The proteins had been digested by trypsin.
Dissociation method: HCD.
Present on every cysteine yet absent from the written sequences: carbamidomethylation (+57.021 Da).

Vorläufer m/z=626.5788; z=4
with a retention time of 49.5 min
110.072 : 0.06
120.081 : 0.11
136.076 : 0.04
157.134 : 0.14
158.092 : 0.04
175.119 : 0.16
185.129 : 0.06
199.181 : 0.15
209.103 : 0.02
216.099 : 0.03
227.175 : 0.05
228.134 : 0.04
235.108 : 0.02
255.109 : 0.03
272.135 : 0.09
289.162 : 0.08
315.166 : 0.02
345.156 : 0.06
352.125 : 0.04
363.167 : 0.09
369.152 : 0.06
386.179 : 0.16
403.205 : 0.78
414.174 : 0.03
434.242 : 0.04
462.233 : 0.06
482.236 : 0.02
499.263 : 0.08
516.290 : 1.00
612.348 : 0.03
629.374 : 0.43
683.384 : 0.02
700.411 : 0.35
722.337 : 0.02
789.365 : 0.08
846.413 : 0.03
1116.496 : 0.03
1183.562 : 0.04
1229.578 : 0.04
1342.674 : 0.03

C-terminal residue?
Arginine [R].

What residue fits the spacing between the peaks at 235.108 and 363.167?
A residue mass of 128.059, that of glutamine (Q), matches the observed gap of 128.059.

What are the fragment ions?
| m/z | ion |
|---|---|
| 175.119 | y1 +R |
| 289.162 | y2 +N |
| 403.205 | y3 +N |
| 516.290 | y4 +L |
| 629.374 | y5 +L |
| 700.411 | y6 +A |
| 235.108 | b2 +FS |
| 363.167 | b3 +Q |
| 462.233 | b4 +V |
| 1183.562 | b10 |
| 789.365 | b14++ |
| 158.092 | y1-NH3 |
| 272.135 | y2-NH3 |
| 386.179 | y3-NH3 |
| 499.263 | y4-NH3 |
| 612.348 | y5-NH3 |
| 683.384 | y6-NH3 |
| 345.156 | b3-H2O |
| 434.242 | a4 |
| 157.134 | int(LA-CO) |
| 185.129 | int(LA) |
| 199.181 | int(LL-CO) |
| 209.103 | int(HA) |
| 216.099 | int(SQ) |
| 227.175 | int(LL) |
| 228.134 | int(QV) |
| 315.166 | int(SQV) |
| 110.072 | imm H |
| 120.081 | imm F |
| 136.076 | imm Y |

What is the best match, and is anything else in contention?
FSQVSKN(deam)DLYHAGELLALLNNR, probability 99%

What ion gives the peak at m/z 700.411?
It is y6 at m/z 700.411: the last 6 residues (ALLNNR), charge 1+.

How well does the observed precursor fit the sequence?
Theoretical m/z = 626.5789, thus error = -0.2 ppm.

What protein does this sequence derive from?
Acid-sensing ion channel 1 (ASIC1, P78348), residues 100 to 121.

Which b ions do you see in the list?
b2, b3, b4, b10 and b14.